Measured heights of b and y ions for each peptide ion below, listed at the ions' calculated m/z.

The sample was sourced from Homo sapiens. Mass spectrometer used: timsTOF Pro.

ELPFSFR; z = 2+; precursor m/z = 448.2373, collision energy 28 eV
322.187 26 y2
409.219 46 y3
556.288 72 y4
653.341 100 y5
766.425 18 y6

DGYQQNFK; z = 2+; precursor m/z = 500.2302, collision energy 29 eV
294.181 80 y2
408.224 100 y3
536.283 59 y4
664.341 93 y5
827.405 72 y6
884.426 68 y7

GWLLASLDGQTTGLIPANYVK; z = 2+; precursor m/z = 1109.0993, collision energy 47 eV
244.108 36 b2
357.192 69 b3
409.245 46 y3
470.276 65 b4
523.287 42 y4
541.313 33 b5
628.345 42 b6
691.377 100 y6
741.429 16 b7
804.461 50 y7
856.456 75 b8
974.567 40 y9
1041.536 83 b10
1075.615 26 y10
1176.662 33 y11
1361.742 31 y13
1476.769 35 y14
1526.821 5 b15

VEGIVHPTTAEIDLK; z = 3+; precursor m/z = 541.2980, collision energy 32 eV
260.197 64 y2
375.224 61 y3
399.224 32 b4
488.308 51 y4
503.272 92 b10++
562.801 80 y10++
617.350 71 y5
668.877 49 y12++
688.388 59 y6
697.388 39 y13++
789.435 56 y7
987.536 62 y9
1124.595 15 y10
1134.579 100 b11
1223.663 41 y11

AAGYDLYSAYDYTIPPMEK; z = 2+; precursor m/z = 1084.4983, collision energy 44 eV
478.193 32 b5
591.277 20 b6
601.301 100 y5
754.341 26 b7
912.410 37 b9
1075.473 62 b10
1256.587 48 y10

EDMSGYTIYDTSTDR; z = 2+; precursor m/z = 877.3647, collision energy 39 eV
376.117 98 b3
478.226 52 y4
520.171 63 b5
579.273 58 y5
683.234 57 b6
694.300 59 y6
784.282 38 b7
857.364 69 y7
897.366 21 b8
970.448 70 y8
1060.429 30 b9
1071.495 100 y9
1234.559 64 y10
1291.580 67 y11

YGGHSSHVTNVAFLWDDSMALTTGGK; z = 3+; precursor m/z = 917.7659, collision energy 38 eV
415.172 42 b4
502.204 56 b5
520.731 75 b10++
570.265 78 b11++
605.784 100 b12++
647.372 47 y7
679.318 69 b13++
697.835 53 y13++
726.295 5 b7
735.860 82 b14++
778.413 39 y8
806.887 58 y15++
825.364 37 b8
865.445 36 y9
886.413 59 b16++
926.411 59 b9
980.472 70 y10
987.442 50 b18++
1052.963 39 b19++
1088.481 67 b20++
1095.499 79 y11
1125.547 15 y21++
1139.523 30 b11
1145.023 25 b21++
1169.063 32 y22++
1195.547 25 b22++
1210.560 22 b12
1281.578 24 y12
1394.662 6 y13
1470.712 30 b14
1541.730 34 y14

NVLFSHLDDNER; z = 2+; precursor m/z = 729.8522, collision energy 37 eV
214.119 81 b2
327.203 100 b3
418.204 42 y3
474.271 29 b4
533.231 37 y4
561.303 29 b5
648.258 72 y5
698.362 15 b6
761.342 57 y6
811.446 23 b7
898.401 97 y7
926.473 18 b8
985.433 41 y8
1041.500 21 b9
1132.502 46 y9
1245.586 24 y10

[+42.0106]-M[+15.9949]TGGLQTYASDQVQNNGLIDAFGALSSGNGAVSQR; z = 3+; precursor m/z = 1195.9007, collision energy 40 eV
390.210 79 y3
489.278 62 y4
538.278 56 y11++
560.315 65 y5
617.337 100 y6
731.379 39 y7
788.401 52 y8
875.433 42 y9
962.465 61 y10
1075.549 40 y11
1146.586 63 y12
1203.608 63 y13
1259.618 43 y25++
1350.676 28 y14
1420.184 55 y28++
1536.740 19 y16

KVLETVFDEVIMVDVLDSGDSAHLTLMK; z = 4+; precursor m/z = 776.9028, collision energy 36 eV
391.237 31 y3
470.297 62 b4
492.285 44 y4
508.266 46 y9++
571.345 28 b5
580.292 63 y11++
580.814 82 b10++
605.369 82 y5
637.806 78 y12++
670.413 59 b6
694.348 72 y13++
702.876 67 b12++
742.428 41 y6
743.882 82 y14++
801.396 42 y15++
813.465 97 y7
817.482 64 b7
850.930 46 y16++
916.450 83 y17++
932.509 70 b8
972.992 100 y18++
1015.524 75 y9
1061.551 83 b9
1072.546 58 y10
1159.578 16 y11
1160.620 31 b10
1273.704 43 b11
1274.604 17 y12
1387.689 76 y13

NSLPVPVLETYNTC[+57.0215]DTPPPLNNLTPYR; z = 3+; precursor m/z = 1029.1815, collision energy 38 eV
315.166 52 b3
435.235 21 y3
511.287 33 b5
592.825 49 y10++
641.351 100 y11++
707.409 36 b7
820.493 14 b8
1087.589 4 y9
1133.526 32 y19++
1184.642 48 y10
1213.646 19 b11
1281.695 15 y11
1386.189 35 y24++